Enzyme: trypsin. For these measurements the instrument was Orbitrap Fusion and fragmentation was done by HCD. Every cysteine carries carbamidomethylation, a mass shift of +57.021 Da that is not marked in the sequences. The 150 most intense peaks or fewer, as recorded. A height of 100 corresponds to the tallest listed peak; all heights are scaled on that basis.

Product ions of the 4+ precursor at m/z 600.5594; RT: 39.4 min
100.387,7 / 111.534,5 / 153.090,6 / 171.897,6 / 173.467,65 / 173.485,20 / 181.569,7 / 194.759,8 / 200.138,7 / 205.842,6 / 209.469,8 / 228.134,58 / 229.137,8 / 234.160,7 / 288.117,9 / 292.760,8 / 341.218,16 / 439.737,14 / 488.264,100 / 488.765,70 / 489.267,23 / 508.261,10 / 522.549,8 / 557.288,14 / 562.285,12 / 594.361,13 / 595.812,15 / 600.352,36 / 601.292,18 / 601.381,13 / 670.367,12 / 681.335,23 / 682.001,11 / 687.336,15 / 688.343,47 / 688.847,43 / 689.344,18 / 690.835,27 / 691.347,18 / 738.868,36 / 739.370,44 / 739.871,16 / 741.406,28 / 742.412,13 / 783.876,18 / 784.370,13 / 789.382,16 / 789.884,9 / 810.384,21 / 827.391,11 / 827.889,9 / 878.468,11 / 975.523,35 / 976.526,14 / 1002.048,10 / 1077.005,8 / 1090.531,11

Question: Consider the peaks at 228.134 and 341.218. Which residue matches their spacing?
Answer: Spacing 113.084 -> leucine or isoleucine (L/I), residue mass 113.084.

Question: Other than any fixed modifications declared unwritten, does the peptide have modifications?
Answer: No modification to report.

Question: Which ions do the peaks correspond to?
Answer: 557.288 y4, 670.367 y5, 741.406 y6, 878.468 y7, 439.737 y7++, 975.523 y8, 488.264 y8++, 688.343 y12++, 738.868 y13++, 789.382 y14++, 228.134 b2, 341.218 b3, 594.361 b6, 200.138 a2, 288.117 TGE internal, 229.137 b2 isotope, 488.765 y8++ isotope, 489.267 y8++ 2nd isotope, 688.847 y12++ isotope, 689.344 y12++ 2nd isotope, 739.370 y13++ isotope, 739.871 y13++ 2nd isotope, 742.412 y6 isotope, 789.884 y14++ isotope, 976.526 y8 isotope

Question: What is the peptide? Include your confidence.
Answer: INLPGVNNTTGEVDPHAIHCLK (99%)